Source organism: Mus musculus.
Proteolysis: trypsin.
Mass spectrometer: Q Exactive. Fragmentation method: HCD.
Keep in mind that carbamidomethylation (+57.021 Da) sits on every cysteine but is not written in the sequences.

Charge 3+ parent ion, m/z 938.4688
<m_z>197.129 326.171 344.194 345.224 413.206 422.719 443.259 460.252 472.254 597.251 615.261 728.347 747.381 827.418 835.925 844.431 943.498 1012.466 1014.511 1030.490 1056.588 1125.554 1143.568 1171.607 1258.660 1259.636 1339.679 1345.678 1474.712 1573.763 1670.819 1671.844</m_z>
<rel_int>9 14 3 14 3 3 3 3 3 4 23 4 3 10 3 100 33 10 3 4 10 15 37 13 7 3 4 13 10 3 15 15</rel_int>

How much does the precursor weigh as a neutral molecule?
2812.385 Da, from (m/z − 1.00728) × 3.

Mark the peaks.
y7 at 844.43; b10 at 1143.57; y8 at 943.50; int(PVESSD) at 615.26; y15 at 1670.82; b10-H2O at 1125.55; int(PVE) at 326.17; y3 at 345.22; y10 at 1171.61; y12 at 1345.68; y7-NH3 at 827.42; y13 at 1474.71; b9-H2O at 1012.47; y9 at 1056.59; int(PV) at 197.13; y11 at 1258.66; b12 at 1339.68; b9 at 1030.49; y14 at 1573.76; y15++ at 835.93; y7++ at 422.72; int(PVES) at 413.21; y6 at 747.38; y4 at 460.25; b3 at 443.26; b2 at 344.19; y8++ at 472.25

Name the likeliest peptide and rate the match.
1. TK(+114.04)VENGEGTIPVESSDIVPTWDGIR: 99%